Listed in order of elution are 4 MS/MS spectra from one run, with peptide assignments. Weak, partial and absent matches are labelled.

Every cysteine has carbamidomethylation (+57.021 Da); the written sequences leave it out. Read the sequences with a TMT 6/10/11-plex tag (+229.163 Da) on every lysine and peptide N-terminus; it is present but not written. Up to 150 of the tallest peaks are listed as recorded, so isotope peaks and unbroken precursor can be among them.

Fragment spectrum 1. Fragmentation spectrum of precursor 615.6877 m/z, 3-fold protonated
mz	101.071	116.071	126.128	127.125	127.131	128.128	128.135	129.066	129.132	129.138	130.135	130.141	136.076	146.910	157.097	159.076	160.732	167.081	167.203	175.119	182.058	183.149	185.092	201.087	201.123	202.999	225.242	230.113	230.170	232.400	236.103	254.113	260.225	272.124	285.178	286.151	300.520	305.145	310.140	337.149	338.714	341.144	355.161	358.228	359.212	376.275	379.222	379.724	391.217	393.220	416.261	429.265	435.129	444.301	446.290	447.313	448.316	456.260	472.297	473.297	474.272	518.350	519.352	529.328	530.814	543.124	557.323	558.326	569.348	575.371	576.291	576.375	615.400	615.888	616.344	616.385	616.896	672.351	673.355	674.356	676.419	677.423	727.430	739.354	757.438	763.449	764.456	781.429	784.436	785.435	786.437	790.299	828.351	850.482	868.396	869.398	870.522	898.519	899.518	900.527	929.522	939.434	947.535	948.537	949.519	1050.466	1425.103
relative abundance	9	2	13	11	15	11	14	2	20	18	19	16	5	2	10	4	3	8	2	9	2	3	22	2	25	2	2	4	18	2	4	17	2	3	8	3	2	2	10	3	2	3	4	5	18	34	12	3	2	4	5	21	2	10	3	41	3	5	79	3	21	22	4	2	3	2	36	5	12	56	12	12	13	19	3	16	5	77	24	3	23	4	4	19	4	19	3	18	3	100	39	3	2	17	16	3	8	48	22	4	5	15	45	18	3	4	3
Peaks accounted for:
ion	m/z
y1	376.275
y2	447.313
y3	518.350
y4	575.371
y5	676.419
y5(2+)	338.714
y6	763.449
y7	850.482
y8	947.535
y8(2+)	474.272
y9(2+)	530.814
b2	358.228
b3	429.265
b4	557.323
b5	672.351
b6	785.435
b7	898.519
y8-18	929.522
a4	529.328
a6	757.438
a7	870.522
internal GA	129.066
internal PS-28	157.097
internal TG	159.076
internal PS-18	167.081
internal PS	185.092
internal TGA	230.113
internal PSS-18	254.113
internal PSS	272.124
imm Q	101.071
whole tag	230.170
reporter	126.128
reporter	127.125
reporter	127.131
reporter	128.128
reporter	128.135
reporter	129.132
reporter	129.138
reporter	130.135
reporter	130.141
y2 13C	448.316
y3 13C	519.352
b4 13C	558.326
y4 13C	576.375
b5 13C	673.355
b5 13C2	674.356
y5 13C	677.423
y6 13C	764.456
b6 13C	786.437
b7 13C	899.518
b7 13C2	900.527
y8 13C	948.537
Candidates:
* GAAQN[Deamidated]IIPSSTGAAK [99%]
Share of listed intensity explained: 69%; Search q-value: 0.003; Observed mass: 1844.041 Da

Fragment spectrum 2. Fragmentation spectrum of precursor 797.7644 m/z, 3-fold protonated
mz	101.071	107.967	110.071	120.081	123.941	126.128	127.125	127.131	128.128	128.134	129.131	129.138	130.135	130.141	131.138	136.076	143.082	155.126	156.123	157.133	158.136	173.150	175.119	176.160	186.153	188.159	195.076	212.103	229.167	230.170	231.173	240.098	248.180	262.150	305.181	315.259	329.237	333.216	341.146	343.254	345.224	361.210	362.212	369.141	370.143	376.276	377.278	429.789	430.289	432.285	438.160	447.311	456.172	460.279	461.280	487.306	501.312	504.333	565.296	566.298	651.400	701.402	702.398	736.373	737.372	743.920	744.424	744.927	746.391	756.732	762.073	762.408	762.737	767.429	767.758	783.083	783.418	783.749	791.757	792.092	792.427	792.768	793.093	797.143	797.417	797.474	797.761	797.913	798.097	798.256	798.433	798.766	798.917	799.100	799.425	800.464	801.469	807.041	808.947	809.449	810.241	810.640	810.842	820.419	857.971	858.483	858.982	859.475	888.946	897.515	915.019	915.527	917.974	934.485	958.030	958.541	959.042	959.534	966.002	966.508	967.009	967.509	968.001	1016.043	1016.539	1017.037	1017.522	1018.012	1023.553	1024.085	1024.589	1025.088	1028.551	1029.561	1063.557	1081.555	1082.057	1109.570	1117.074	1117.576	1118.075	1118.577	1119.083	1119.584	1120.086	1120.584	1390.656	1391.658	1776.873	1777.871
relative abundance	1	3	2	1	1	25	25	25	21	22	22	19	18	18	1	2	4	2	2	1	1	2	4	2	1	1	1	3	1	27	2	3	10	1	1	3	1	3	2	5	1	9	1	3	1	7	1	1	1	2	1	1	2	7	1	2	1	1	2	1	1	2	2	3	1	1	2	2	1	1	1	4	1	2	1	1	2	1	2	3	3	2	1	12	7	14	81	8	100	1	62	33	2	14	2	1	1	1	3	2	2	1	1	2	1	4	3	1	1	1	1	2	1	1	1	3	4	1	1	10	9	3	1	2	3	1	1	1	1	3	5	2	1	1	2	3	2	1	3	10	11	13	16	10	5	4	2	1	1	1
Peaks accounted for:
ion	m/z
y1	376.276
y2	504.333
y3	651.400
y9	1390.656
y11(2+)	917.974
y12(2+)	966.508
y13(2+)	1016.043
b1	361.210
b2	460.279
b5(2+)	501.312
b10(2+)	820.419
y2-17	487.306
a1	333.216
a2	432.285
p-18(3+)	791.757
p(3+)	797.761
internal KPMC	746.391
imm Q	101.071
imm F	120.081
whole tag	230.170
reporter	126.128
reporter	127.125
reporter	127.131
reporter	128.128
reporter	128.134
reporter	129.131
reporter	129.138
reporter	130.135
reporter	130.141
reporter	131.138
whole tag 13C	231.173
b1 13C	362.212
y1 13C	377.278
b2 13C	461.280
p-18(3+) 13C	792.092
p-18(3+) 13C2	792.427
p-18(3+) 13C3	792.768
p(3+) 13C	798.097
p(3+) 13C2	798.433
p(3+) 13C3	798.766
y12(2+) 13C	967.009
y12(2+) 13C2	967.509
y13(2+) 13C	1016.539
y13(2+) 13C2	1017.037
y9 13C	1391.658
Candidates:
* MVPSKPMCVETFQK with a sodium ion in place of a proton (+21.982 Da); the site is not settled [90%]
Observed mass: 2390.271 Da

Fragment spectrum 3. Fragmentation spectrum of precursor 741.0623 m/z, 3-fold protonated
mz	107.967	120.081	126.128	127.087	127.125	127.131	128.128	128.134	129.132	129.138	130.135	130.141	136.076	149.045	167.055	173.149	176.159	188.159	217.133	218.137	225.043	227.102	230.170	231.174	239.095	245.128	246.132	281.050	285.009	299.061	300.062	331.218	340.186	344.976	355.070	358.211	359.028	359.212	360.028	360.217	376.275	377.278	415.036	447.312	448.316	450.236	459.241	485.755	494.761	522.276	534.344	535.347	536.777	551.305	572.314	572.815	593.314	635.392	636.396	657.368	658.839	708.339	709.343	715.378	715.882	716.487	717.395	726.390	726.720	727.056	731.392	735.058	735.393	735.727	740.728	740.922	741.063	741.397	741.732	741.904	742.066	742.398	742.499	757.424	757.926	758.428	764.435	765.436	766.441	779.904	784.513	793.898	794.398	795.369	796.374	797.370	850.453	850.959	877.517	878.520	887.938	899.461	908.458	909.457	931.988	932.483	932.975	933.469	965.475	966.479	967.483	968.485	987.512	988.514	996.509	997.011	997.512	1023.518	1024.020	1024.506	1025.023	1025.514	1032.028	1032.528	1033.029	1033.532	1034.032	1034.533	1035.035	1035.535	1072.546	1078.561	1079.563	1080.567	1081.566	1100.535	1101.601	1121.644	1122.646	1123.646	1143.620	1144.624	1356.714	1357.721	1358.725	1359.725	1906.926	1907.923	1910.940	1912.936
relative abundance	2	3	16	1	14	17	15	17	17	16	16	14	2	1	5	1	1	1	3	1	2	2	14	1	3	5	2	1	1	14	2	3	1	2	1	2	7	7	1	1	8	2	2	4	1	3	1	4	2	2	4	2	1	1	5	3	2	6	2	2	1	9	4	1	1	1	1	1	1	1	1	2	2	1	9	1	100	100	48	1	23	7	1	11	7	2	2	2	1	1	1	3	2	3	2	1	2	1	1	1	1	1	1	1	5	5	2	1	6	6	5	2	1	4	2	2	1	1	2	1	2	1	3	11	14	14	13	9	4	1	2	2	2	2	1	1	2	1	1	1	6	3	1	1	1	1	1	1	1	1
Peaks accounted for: -
Candidates: unidentified
Observed mass: 2220.165 Da

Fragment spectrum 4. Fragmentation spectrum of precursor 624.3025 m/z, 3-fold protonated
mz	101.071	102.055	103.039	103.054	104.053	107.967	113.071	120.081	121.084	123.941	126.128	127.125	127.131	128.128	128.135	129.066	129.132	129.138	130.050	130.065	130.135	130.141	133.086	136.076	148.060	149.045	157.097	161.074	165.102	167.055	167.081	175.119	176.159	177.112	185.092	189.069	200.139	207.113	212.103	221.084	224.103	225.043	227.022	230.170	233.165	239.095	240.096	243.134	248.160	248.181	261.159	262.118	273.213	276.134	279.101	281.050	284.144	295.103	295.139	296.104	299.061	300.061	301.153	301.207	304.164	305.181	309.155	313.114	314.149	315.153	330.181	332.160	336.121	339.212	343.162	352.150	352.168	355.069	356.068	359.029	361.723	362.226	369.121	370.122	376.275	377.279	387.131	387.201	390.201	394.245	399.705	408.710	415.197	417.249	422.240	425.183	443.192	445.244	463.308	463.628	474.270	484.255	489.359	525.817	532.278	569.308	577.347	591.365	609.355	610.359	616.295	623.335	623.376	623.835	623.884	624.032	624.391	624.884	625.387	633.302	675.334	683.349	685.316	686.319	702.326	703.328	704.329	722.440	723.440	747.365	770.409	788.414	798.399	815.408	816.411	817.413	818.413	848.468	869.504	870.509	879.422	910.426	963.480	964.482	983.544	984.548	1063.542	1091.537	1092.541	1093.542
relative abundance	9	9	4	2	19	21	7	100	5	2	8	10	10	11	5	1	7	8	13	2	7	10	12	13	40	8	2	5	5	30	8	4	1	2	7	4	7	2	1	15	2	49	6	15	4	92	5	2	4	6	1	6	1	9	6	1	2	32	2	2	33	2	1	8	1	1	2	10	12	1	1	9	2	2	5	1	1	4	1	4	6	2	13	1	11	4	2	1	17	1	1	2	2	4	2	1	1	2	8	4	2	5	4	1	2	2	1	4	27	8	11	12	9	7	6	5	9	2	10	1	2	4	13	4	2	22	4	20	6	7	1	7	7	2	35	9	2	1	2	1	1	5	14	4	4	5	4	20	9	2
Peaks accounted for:
ion	m/z
y1	148.060
y2	279.101
y3	336.121
b1	390.201
b3	616.295
b4	703.328
b5	816.411
b6	963.480
b7	1091.537
y1-18	130.050
b4-18	685.316
b5-18	798.399
a4	675.334
a5	788.414
a7	1063.542
internal PSF-18	314.149
internal PSF	332.160
internal PSFL	445.244
internal PSFLGM	633.302
imm Q	101.071
imm E	102.055
imm M	104.053
imm F	120.081
whole tag	230.170
reporter	126.128
reporter	127.125
reporter	127.131
reporter	128.128
reporter	128.135
reporter	129.132
reporter	129.138
reporter	130.135
reporter	130.141
imm F 13C	121.084
internal PSF-18 13C	315.153
b4-18 13C	686.319
b4 13C	704.329
b5 13C	817.413
b5 13C2	818.413
b6 13C	964.482
b7 13C	1092.541
b7 13C2	1093.542
Candidates:
* CPESLFQPSFLGME [99%]
Share of listed intensity explained: 41%; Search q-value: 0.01; Observed mass: 1869.886 Da

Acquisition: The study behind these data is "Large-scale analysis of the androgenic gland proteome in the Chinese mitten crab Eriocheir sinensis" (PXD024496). The material is from Eriocheir sinensis. Recorded for this sample: material: androgenic gland. The digest was prepared with trypsin. For these measurements the instrument was Q Exactive HF and fragmentation was done by HCD.